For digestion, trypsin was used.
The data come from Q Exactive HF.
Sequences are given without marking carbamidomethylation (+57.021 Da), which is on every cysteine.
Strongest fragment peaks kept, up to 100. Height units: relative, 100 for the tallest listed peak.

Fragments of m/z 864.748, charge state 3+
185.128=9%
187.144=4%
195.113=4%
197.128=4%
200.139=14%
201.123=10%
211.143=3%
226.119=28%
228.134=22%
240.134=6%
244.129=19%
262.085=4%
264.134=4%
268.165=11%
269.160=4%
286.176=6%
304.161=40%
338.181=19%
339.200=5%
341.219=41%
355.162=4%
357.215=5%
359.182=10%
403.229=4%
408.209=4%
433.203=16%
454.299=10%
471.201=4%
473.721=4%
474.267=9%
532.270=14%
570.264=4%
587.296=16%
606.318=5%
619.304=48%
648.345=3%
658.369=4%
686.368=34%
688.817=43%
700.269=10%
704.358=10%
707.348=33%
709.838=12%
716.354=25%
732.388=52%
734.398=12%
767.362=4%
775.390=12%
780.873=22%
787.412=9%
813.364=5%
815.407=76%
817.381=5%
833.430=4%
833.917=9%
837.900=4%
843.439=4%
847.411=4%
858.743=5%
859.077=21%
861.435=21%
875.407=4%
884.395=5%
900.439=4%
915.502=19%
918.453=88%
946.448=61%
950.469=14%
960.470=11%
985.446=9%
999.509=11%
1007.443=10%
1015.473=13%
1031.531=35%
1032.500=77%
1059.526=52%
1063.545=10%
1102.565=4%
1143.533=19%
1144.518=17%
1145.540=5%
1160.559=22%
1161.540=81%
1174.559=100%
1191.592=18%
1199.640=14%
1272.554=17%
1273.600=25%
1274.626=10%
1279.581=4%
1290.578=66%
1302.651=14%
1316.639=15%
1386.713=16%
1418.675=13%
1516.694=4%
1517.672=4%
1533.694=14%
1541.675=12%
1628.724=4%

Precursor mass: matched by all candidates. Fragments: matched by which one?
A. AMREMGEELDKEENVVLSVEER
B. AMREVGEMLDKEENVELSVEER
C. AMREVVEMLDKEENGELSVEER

C, AMREVVEMLDKEENGELSVEER. b and y ions matched in the spectrum: 8 for A, 8 for B and 27 for C.

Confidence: 99%
Fragment annotation: 304.161 is y2, 433.203 is y3, 532.270 is y4, 619.304 is y5, 732.388 is y6, 861.435 is y7, 918.453 is y8, 1032.500 is y9, 1161.540 is y10, 1290.578 is y11, 1418.675 is y12, 709.838 is y12++, 1533.694 is y13, 767.362 is y13++, 359.182 is b3, 587.296 is b5, 686.368 is b6, 815.407 is b7, 408.209 is b7++, 946.448 is b8, 473.721 is b8++, 1059.526 is b9, 1174.559 is b10, 1302.651 is b11, 716.354 is b12++, 780.873 is b13++, 837.900 is b14++, 900.439 is y8-H2O, 1015.473 is y9-NH3, 1143.533 is y10-H2O, 1144.518 is y10-NH3, 1272.554 is y11-H2O, 1516.694 is y13-NH3, 471.201 is b4-NH3, 570.264 is b5-NH3, 707.348 is b12-H2O++, 658.369 is a6, 787.412 is a7, 1031.531 is a9, 858.743 is prec-H2O+++, 859.077 is prec-NH3+++, 201.123 is internal LS, 244.129 is internal DK, 357.215 is internal LDK